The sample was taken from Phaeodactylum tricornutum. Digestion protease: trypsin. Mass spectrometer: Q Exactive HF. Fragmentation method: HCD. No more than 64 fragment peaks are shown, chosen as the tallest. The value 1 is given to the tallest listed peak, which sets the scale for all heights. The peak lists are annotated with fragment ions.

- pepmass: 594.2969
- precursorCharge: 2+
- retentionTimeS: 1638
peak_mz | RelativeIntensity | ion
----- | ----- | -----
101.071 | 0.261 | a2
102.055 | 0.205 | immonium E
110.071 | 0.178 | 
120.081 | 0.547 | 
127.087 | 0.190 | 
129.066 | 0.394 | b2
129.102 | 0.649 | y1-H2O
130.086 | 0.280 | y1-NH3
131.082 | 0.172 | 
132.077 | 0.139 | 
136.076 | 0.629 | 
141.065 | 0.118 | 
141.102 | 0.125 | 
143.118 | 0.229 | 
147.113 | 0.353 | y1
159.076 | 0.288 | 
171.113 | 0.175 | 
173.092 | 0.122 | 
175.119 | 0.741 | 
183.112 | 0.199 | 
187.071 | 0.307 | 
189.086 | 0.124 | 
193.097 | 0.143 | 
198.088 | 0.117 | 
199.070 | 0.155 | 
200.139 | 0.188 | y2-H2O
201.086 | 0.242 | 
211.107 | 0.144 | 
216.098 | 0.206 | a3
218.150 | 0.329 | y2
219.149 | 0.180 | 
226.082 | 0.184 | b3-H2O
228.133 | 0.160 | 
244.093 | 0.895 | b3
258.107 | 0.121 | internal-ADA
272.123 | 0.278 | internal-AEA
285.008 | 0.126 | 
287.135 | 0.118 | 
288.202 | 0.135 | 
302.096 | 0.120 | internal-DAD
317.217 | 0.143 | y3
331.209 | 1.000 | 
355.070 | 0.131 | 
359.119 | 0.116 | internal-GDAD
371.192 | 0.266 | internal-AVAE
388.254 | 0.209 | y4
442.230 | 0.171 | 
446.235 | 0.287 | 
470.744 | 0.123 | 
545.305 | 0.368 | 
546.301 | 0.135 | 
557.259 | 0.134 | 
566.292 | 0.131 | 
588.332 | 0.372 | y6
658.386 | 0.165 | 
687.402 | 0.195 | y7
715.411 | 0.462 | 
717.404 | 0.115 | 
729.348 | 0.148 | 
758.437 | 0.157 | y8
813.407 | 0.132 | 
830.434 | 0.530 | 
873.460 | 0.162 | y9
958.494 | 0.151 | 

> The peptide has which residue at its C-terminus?
K = lysine.

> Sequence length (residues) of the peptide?
Its length is 13 residues.

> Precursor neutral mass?
The calculation (m/z − 1.00728) × 2 returns 1186.579 Da.

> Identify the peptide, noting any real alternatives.
AGDADAVAEAVAK
How sure: very high, 99%

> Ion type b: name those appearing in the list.
b2 and b3.

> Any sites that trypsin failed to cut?
None were missed.